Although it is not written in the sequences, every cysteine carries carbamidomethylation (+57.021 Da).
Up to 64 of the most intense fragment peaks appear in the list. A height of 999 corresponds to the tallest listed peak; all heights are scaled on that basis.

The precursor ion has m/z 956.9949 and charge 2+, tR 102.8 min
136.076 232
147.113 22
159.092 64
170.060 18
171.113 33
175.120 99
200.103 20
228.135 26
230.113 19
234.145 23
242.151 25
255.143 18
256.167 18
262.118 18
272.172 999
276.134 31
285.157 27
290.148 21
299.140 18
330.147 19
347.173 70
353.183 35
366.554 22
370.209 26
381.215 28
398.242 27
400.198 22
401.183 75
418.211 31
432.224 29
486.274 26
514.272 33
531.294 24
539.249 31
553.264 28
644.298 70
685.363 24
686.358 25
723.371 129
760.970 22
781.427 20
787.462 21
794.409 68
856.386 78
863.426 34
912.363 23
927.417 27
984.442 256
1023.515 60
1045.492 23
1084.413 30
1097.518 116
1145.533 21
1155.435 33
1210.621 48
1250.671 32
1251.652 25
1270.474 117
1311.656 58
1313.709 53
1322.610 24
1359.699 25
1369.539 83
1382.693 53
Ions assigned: y1 at 175.120; y2 at 272.172; y6 at 644.298; y8 at 856.386; y9 at 927.417; y10 at 984.442; y11 at 1097.518; y12 at 1210.621; y13 at 1311.656; y14 at 1382.693; b2 at 276.134; b3 at 347.173; b4 at 418.211; b5 at 531.294; y2-NH3 at 255.143; b3-NH3 at 330.147; b4-H2O at 400.198; b4-NH3 at 401.183; b5-NH3 at 514.272; b7-H2O at 685.363; b7-NH3 at 686.358; IGA internal at 242.151; AAL internal at 256.167; FAA internal at 290.148
Best candidate: QFAALATLIGAPDAADDPR [high]
Modifications: none
Elemental formula: C84H133N23O28
Precursor mass error: +3.2 ppm
Explained intensity: 58%
Protein match: L-carnitine dehydratase/bile acid-inducible protein F (Pden_0713, A1AZY1)
Location: 251-269
Precursor neutral mass: 1911.975 Da
Order not fixed by the main ion series: Q1-F2, P12-D13, A14-D17
Likely interfering peptide: IGLNFVDAGDEEDGYDGK, charge 2, m/z 957.42; its peaks: y1 at 147.113; b2 at 171.113; b4 at 398.242; y5 at 539.249; y8 at 912.363; y10 at 1084.413; y12 at 1270.474; y13 at 1369.539

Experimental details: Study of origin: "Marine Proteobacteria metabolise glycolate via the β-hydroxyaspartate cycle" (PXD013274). Taxon: Paracoccus denitrificans PD1222. The sample was digested using trypsin. The experiment used Q Exactive as its mass spectrometer.